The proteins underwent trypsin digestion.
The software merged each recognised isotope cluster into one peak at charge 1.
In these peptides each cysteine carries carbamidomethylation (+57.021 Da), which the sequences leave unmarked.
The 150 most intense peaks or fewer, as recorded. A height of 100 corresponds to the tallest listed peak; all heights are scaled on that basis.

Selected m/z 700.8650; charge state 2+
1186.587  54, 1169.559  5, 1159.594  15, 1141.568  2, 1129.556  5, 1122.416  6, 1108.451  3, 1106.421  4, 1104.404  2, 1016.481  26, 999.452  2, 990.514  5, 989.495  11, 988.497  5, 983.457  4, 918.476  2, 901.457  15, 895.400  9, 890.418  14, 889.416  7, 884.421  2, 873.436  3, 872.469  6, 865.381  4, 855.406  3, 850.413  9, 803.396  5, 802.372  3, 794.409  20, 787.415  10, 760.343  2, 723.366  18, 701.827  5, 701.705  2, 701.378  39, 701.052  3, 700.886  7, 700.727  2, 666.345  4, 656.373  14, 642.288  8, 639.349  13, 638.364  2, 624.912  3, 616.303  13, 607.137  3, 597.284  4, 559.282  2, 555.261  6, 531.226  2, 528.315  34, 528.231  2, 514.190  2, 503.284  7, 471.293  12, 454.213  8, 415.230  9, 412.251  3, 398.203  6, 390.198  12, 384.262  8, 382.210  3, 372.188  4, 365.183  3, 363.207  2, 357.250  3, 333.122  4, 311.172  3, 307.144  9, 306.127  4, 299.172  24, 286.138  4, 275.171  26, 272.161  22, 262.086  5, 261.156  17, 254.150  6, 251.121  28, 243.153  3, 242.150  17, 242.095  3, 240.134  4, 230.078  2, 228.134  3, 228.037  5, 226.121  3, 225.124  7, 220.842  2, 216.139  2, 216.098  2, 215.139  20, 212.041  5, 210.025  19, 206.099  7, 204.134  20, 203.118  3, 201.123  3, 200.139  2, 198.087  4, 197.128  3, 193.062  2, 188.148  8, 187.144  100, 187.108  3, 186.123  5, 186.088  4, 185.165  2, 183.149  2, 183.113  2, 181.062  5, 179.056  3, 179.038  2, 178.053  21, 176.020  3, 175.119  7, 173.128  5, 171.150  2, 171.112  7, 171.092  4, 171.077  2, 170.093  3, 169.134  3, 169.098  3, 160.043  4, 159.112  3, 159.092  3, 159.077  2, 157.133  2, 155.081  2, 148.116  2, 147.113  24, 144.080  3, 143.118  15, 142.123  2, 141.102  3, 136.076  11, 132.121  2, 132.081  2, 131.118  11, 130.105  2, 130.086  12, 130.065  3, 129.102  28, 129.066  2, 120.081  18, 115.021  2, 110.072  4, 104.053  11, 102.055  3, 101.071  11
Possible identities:
1. TIGLDNMQGPVAGK: confident, 99%
Modified residues: none
Formula: C59H101N17O20S
Mass error: +1.8 ppm
Explained intensity: 44%
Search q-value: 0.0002
Observed mass: 1399.715 Da
Residues the ladder does not order: T1-I2, P10-V11
Annotation: 101.071 Imm-Q, 104.053 Imm-M, 129.066 internal AG, 129.102 y1-H2O, 130.086 y1-NH3, 130.105 y1-H2O+i, 143.118 internal IG-CO, 147.113 y1, 148.116 y1+i, 155.081 internal GP, 171.112 internal IG, 186.088 internal QG, 186.123 y2-H2O, 187.108 y2-NH3, 187.144 a2, 188.148 a2+i, 197.128 b2-H2O, 204.134 y2, 215.139 b2, 228.134 internal VAG, 230.078 internal DN, 254.150 b3-H2O, 272.161 b3, 275.171 y3, 286.138 internal GLD, 382.210 internal QGPV, 471.293 y5, 528.315 y6, 597.284 b6-NH3, 639.349 y7-NH3, 656.373 y7, 787.415 y8, 855.406 b8-H2O, 901.457 y9, 999.452 y10-NH3, 1016.481 y10, 1169.559 y12-NH3, 1186.587 y12